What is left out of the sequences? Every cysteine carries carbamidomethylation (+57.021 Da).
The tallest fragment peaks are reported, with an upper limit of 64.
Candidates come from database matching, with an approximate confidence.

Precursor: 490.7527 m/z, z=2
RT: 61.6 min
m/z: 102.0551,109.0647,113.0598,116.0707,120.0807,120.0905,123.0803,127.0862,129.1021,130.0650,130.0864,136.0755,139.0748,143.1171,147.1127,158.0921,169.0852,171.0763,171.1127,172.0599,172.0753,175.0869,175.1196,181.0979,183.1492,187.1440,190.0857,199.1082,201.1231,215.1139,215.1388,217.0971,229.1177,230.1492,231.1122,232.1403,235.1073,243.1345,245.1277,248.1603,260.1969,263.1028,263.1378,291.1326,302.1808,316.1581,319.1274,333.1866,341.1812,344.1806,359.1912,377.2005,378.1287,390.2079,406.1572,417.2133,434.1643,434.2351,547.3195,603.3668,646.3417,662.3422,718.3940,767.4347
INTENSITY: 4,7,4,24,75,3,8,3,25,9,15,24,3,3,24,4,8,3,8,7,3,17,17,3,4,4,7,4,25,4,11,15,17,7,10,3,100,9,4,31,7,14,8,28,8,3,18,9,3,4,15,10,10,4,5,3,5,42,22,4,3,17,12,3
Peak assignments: y(1) +K (147.1127), y(2) +T (248.1603), y(3) +E (377.2005), y(5) +IL (603.3668), y(6) +D (718.3940), b(2) +DF (263.1028), b(3) +D (378.1287), y(1)-H2O (129.1021), y(1)-NH3 (130.0864), y(2)-H2O (230.1492), y(3)-H2O (359.1912), a(2) (235.1073), internal-LET (344.1806), immonium E (102.0551), immonium F (120.0807)
Likeliest peptide: DFDILETK (98%)
PTMs: none
Formula: C44H69N9O16
Calculated monoisotopic mass: 979.4862 Da
Error: +4.7 ppm
Explained intensity: 43%
Bond coverage: 5 of 7
From protein: Single-stranded DNA-binding protein (PTTT1_LOCUS37272, A0A8J9T8Y4)
Residues: 106-113
Organism: Phaeodactylum tricornutum
Order not shown by the fragments: D1-F2

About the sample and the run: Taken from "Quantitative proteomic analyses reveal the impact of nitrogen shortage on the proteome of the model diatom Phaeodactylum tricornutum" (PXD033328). Organism: Phaeodactylum tricornutum. Digestion of the proteins employed trypsin. Acquired on Q Exactive HF with HCD.